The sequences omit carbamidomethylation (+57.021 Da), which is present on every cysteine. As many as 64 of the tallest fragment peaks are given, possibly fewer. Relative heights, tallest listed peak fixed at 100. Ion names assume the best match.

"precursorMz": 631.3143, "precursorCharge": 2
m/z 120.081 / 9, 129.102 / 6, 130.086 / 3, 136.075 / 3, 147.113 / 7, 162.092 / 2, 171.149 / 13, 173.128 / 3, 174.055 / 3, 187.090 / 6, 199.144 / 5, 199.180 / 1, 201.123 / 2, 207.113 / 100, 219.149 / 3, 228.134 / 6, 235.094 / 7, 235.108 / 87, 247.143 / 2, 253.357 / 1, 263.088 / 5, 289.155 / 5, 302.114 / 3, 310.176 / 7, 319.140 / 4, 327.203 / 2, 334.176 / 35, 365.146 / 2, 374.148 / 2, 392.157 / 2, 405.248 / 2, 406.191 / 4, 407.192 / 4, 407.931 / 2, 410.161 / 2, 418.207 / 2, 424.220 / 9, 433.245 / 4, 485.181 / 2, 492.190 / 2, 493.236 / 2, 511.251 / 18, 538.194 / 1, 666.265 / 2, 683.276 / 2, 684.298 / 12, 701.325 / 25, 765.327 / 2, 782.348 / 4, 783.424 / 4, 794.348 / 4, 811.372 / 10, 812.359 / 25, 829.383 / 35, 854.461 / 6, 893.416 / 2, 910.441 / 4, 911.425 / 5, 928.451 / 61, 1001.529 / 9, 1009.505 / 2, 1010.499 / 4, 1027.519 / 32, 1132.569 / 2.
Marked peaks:
ion	m/z
a2	207.113
b2	235.108
y7	928.451
y6	829.383
b3	334.176
y8	1027.519
y5	701.325
y6-NH3	812.359
y4	511.251
int VV-CO	171.149
y5-NH3	684.298
y6-H2O	811.372
immonium F	120.081
y3	424.220
y2	310.176
y1	147.113
int VQ	228.134
y1-H2O	129.102
int VV	199.144
y7-NH3	911.425
y7-H2O	910.441
y8-NH3	1010.499
y3-NH3	407.192
y6-H2O^2	406.191
int QW[+3.9949]	319.140
b4	433.245
y1-NH3	130.086
immonium Y	136.075
int FV-CO	219.149
int VQW[+3.9949]	418.207
int FV	247.143
y8-H2O	1009.505
int VVQ	327.203
a4	405.248
int W[+3.9949]SN	392.157
int W[+3.9949]SN-H2O	374.148
int SNY	365.146
y4-H2O	493.236
What it could be:
  SFVVQW[+3.9949]SNYK (prob. 0.90)
Monoisotopic mass: 1260.6139 Da
Mass error: +0.1 ppm
Matched intensity: 87%
Cleavages seen: 8 of 9
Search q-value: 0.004
Taxon: Flavobacterium johnsoniae
Neutral mass: 1260.614 Da

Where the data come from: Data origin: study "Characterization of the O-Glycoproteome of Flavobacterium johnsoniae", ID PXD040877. Sample species: Flavobacterium johnsoniae UW101. Proteins were cut into peptides with trypsin. The instrument in this experiment was Orbitrap Fusion Lumos.